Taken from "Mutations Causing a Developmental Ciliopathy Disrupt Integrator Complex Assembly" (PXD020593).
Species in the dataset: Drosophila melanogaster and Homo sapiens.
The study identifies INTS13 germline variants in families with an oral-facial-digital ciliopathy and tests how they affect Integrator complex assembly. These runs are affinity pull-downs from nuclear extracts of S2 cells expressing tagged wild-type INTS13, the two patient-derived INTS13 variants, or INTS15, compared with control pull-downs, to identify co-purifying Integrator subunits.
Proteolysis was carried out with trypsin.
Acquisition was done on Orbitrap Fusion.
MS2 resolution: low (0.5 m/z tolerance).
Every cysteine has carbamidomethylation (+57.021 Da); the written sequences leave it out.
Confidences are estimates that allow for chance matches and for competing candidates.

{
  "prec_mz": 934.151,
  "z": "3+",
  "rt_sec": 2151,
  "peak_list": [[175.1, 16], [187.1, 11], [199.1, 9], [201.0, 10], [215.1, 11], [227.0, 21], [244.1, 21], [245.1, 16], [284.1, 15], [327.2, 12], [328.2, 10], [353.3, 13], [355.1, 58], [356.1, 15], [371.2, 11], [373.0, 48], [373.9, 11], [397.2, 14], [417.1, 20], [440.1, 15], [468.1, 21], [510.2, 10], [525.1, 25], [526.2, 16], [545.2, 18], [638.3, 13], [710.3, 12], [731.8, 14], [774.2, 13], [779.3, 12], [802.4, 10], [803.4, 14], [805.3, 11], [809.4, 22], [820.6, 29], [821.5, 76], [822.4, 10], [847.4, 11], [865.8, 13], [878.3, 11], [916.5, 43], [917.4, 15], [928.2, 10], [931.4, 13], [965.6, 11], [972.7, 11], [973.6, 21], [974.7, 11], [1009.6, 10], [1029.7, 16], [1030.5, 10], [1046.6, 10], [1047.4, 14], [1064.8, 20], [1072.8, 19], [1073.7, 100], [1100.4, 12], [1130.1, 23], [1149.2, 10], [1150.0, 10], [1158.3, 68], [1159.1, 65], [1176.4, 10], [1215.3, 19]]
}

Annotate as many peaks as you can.
* 175.1 = y1
* 417.1 = y3
* 545.2 = y4
* 802.4 = y6
* 931.4 = y7
* 1176.4 = y9
* 774.2 = y12^2
* 809.4 = y13^2
* 865.8 = y14^2
* 916.5 = y15^2
* 1029.7 = y17^2
* 1130.1 = y19^2
* 1158.3 = y20^2
* 373.0 = b3
* 227.0 = b2-18
* 355.1 = b3-18
* 468.1 = b4-18
* 525.1 = b5-18
* 638.3 = b6-18
* 928.2 = precursor-18^3
* 356.1 = b3-18 isotope
* 373.9 = b3 isotope

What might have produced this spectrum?
EDQLGISLLTLAQLENMEQEKLER (0.99)

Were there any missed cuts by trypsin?
1, located after K21.

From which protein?
General transcription and DNA repair factor IIH helicase subunit XPD (Xpd-RA, D3DMG9, Drosophila melanogaster), residues 743 to 766 (shared; other genes: 1).

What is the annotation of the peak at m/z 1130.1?
The identity of the m/z 1130.1 peak is y19^2: the last 19 residues (ISLLTLAQLENMEQEKLER), charge 2+.